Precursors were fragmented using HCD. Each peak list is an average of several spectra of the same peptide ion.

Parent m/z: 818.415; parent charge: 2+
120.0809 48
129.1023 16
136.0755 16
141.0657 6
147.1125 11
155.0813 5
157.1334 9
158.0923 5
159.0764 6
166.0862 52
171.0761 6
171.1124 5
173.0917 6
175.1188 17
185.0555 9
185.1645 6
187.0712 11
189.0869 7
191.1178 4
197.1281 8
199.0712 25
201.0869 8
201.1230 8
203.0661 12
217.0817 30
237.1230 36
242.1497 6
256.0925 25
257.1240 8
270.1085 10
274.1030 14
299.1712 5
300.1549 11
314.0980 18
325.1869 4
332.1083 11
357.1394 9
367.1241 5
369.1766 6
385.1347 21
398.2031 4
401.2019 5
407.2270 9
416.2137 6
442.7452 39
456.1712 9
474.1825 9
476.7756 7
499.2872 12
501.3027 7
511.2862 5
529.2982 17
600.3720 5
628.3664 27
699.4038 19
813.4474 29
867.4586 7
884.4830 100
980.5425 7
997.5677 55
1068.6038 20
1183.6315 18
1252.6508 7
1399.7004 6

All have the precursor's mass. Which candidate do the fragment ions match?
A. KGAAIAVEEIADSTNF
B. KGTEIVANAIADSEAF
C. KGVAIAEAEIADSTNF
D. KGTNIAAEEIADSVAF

Candidate B, KGTEIVANAIADSEAF. Matched ions (b and y): 1 for A, 15 for B, 1 for C and 4 for D.

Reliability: very high
Fragment matches: 120.0809 = imm. F; 141.0657 = internal GT-H2O; 159.0764 = internal GT; 166.0862 = y1; 171.1124 = internal VA; 173.0917 = internal EA-CO; 185.0555 = internal DS-H2O; 187.0712 = internal AD; 189.0869 = internal SE-CO; 199.0712 = internal SE-H2O; 201.0869 = internal EA; 203.0661 = internal DS; 217.0817 = internal SE; 237.1230 = y2; 256.0925 = internal ADS-H2O; 257.1240 = internal ANA; 274.1030 = internal ADS; 299.1712 = internal NAI; 300.1549 = internal IAD; 314.0980 = internal DSE-H2O; 332.1083 = internal DSE; 398.2031 = b4-H2O; 401.2019 = internal GTEI; 407.2270 = b8++; 416.2137 = b4; 442.7452 = b9++; 499.2872 = b10++; 501.3027 = a5; 511.2862 = b5-H2O; 529.2982 = b5; 600.3720 = a6; 628.3664 = b6; 699.4038 = b7; 813.4474 = b8; 867.4586 = b9-NH3; 884.4830 = b9; 980.5425 = b10-NH3; 997.5677 = b10; 1068.6038 = b11; 1183.6315 = b12; 1252.6508 = b13-H2O; 1399.7004 = b14